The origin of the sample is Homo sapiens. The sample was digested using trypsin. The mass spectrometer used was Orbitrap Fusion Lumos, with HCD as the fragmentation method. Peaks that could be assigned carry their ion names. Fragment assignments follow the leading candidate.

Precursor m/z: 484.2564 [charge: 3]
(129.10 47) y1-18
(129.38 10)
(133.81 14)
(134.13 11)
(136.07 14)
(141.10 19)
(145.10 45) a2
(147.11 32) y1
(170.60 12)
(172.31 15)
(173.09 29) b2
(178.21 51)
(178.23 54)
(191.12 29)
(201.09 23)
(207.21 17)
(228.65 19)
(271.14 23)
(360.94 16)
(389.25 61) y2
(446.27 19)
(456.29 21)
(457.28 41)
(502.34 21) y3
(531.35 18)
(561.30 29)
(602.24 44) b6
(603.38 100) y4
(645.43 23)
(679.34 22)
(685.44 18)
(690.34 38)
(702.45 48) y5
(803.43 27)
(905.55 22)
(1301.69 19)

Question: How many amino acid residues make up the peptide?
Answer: 12 amino acid residues.

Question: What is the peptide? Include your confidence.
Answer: TAAENDFVTLK[GG]K
Estimated confidence: 99%
Next best: none

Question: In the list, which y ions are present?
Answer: y1, y2, y3, y4 and y5.

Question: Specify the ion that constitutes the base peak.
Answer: The signal at m/z 603.38 corresponds to y4, namely the last 4 residues (TLKK), charge 1+.

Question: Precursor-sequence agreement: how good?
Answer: m/z (calc) = 484.2561; error = +0.7 ppm.